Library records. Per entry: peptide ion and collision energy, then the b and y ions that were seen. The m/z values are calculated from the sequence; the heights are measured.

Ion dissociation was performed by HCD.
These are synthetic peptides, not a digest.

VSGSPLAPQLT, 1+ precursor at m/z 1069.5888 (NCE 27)
331.16 20 b4+
361.21 20 y3+
428.21 10 b5+
458.26 999 y4+
529.30 170 y5+
541.30 40 b6+
612.34 350 b7+
709.39 10 b8+
739.43 170 y7+
837.45 40 b9+
950.53 70 b10+

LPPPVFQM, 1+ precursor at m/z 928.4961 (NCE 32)
211.14 190 b2+
278.12 30 y2+
308.20 80 b3+
405.25 20 b4+
425.19 40 y3+
504.32 40 b5+
621.31 120 y5+
651.39 50 b6+
718.36 999 y6+
779.45 30 b7+
815.41 559 y7+

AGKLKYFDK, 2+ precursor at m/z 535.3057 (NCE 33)
129.07 50 b2+
147.11 999 y1+
257.16 120 b3+
262.14 270 y2+
370.24 310 b4+
409.21 190 y3+
471.28 100 y7++
498.34 60 b5+
499.79 310 y8++
572.27 380 y4+
661.40 80 b6+
700.37 440 y5+
813.45 519 y6+
998.57 50 y8+

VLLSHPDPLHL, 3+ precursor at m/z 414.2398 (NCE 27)
132.10 30 y1+
213.16 230 b2+
269.16 410 y2+
346.19 90 y6++
382.24 20 y3+
414.72 430 y7++
458.24 340 y8++
479.30 420 y4+
514.78 999 y9++
571.32 689 y10++
594.32 50 y5+
691.38 769 y6+
762.41 10 b7+
828.44 30 y7+
915.47 70 y8+

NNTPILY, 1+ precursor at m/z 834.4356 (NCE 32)
182.08 90 y1+
295.17 669 y2+
330.14 989 b3+
427.19 689 b4+
505.30 999 y4+
540.28 529 b5+
653.36 340 b6+